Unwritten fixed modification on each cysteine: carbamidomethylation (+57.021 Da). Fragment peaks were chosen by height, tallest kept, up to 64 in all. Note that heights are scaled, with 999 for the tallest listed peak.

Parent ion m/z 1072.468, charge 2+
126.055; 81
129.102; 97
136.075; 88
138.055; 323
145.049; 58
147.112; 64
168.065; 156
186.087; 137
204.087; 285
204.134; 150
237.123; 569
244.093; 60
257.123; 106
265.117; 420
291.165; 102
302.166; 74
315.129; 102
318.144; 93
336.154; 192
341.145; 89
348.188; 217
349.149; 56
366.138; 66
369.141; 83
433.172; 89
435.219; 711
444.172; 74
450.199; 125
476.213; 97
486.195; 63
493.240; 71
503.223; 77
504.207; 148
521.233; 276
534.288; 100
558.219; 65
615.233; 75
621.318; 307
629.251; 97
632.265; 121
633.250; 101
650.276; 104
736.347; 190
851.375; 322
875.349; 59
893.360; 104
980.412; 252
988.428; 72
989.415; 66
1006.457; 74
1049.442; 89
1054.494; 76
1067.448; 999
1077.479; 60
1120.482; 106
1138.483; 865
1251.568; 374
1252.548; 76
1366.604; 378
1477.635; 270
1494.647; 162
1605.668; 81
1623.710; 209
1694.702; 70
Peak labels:
m/z 129.102: y(1)-H2O
m/z 136.075: imm(Y)
m/z 147.112: y(1)
m/z 186.087: internal AN
m/z 204.134: y(2)
m/z 237.123: a(2)
m/z 244.093: internal QD
m/z 257.123: internal ANA
m/z 265.117: b(2)
m/z 291.165: y(3)
m/z 315.129: internal NAE
m/z 318.144: b(3)-H2O
m/z 336.154: b(3)
m/z 348.188: y(4)
m/z 349.149: internal YAN
m/z 433.172: b(4)-NH3
m/z 435.219: y(5)
m/z 444.172: internal AEQD
m/z 450.199: b(4)
m/z 493.240: a(5)
m/z 503.223: b(5)-H2O
m/z 504.207: b(5)-NH3
m/z 521.233: b(5)
m/z 534.288: y(6)
m/z 621.318: y(7)
m/z 632.265: b(6)-H2O
m/z 633.250: b(6)-NH3
m/z 650.276: b(6)
m/z 736.347: y(8)
m/z 851.375: y(9)
m/z 875.349: b(8)-H2O
m/z 893.360: b(8)
m/z 980.412: y(10)
m/z 988.428: b(9)-H2O
m/z 989.415: b(9)-NH3
m/z 1006.457: b(9)
m/z 1049.442: y(11)-H2O
m/z 1067.448: y(11)
m/z 1077.479: b(10)
m/z 1120.482: y(12)-H2O
m/z 1138.483: y(12)
m/z 1251.568: y(13)
m/z 1366.604: y(14)
m/z 1477.635: y(15)-NH3
m/z 1494.647: y(15)
m/z 1605.668: y(16)-H2O
m/z 1623.710: y(16)
Top hit: TYANAEQDLASEDDSVSGSGK - 99%
Modified residues: none; Calculated monoisotopic mass: 2142.9189 Da; Intensity explained: 84%; Bonds covered: 19 of 20; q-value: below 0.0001; Species: Mus musculus; Order not fixed by the main ion series: T1-Y2

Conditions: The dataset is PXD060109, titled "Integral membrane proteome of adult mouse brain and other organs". The origin of the sample is Mus musculus. Sample conditions: genotype: wild type; material: spleen; extract: integral membrane fraction (carbonate-extracted); time: adult. The enzyme used for digestion was trypsin.